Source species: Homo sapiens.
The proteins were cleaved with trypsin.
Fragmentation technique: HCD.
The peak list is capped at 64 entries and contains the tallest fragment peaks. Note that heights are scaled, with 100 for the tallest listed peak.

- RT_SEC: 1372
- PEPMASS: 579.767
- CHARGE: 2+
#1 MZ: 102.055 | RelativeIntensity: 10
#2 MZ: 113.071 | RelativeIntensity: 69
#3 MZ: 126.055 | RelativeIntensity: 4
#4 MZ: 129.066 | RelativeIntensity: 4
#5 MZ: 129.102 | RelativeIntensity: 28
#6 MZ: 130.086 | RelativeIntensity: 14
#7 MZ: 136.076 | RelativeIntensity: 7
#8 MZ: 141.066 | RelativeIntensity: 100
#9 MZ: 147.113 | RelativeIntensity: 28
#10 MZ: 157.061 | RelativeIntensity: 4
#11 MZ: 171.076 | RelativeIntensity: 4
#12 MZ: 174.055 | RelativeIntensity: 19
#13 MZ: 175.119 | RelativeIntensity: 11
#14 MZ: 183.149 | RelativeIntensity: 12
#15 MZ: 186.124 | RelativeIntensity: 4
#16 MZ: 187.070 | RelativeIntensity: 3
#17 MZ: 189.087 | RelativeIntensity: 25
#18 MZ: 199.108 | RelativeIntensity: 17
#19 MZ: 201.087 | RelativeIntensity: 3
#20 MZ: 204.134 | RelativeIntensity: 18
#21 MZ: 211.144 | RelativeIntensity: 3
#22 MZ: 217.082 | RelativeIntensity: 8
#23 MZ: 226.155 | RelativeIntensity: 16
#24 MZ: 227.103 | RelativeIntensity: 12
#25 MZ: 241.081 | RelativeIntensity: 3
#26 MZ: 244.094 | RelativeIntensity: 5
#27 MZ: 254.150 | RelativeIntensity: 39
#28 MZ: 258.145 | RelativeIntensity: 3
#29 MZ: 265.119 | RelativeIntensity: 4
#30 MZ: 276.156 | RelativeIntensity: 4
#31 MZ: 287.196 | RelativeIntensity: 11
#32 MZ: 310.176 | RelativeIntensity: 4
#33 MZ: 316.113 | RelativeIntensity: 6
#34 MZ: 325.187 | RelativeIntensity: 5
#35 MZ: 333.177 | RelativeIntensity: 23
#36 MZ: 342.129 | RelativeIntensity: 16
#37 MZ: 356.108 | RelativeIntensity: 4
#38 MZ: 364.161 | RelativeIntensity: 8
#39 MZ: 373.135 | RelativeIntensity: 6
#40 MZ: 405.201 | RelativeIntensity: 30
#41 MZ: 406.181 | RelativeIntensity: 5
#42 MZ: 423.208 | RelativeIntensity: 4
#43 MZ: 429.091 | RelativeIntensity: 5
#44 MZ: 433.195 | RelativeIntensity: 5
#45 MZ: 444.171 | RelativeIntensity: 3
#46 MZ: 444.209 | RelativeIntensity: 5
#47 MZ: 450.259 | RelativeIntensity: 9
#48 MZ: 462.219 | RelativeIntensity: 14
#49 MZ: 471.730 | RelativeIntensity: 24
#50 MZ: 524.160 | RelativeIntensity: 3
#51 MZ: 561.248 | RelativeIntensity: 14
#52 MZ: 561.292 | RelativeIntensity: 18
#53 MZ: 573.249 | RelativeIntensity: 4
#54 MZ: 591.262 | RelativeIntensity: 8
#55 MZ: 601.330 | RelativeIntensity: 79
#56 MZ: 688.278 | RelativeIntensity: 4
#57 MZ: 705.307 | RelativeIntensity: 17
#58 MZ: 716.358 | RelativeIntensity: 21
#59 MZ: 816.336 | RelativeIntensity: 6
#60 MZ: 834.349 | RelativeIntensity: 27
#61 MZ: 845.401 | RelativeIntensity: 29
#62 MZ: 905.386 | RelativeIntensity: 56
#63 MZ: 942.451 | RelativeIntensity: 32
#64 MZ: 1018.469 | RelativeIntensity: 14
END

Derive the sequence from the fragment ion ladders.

The precursor is at m/z 579.767, its charge is 2+, and its neutral mass is 1157.519 Da.

y series read C-terminus first; origin at water plus a proton (19.018):
y1 147.113: +128.095 = K
y2 276.156: +129.043 = E
y3 333.177: +57.021 = G
y4 462.219: +129.042 = E
y5 591.262: +129.043 = E
y6 705.307: +114.045 = N
y7 834.349: +129.042 = E
y8 905.386: +71.037 = A
y9 1018.469: +113.083 = L/I
MH+ minus the last y ion: 140.06 = P with the terminal +43.01

Reading the b ions from the N-terminus, with a proton (1.007) as the start:
b1 141.066: +140.059 = P with the terminal +43.01
b2 254.150: +113.084 = L/I
b3 325.187: +71.037 = A

The matched sequence, (carb)-PLAENEEGEK, has a theoretical mass of 1157.520 Da. The ladders do not distinguish L from I.

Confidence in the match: confident
Assignments: 102.055 is imm(E), 113.071 is a1, 129.102 is y1-H2O, 130.086 is y1-NH3, 141.066 is b1, 147.113 is y1, 187.070 is EG internal, 201.087 is AE internal, 226.155 is a2, 244.094 is EN internal, 254.150 is b2, 258.145 is y2-H2O, 276.156 is y2, 316.113 is EEG internal, 325.187 is b3, 333.177 is y3, 373.135 is ENE internal, 444.171 is AENE internal, 444.209 is y4-H2O, 462.219 is y4, 573.249 is y5-H2O, 591.262 is y5, 688.278 is y6-NH3, 705.307 is y6, 816.336 is y7-H2O, 834.349 is y7, 905.386 is y8, 1018.469 is y9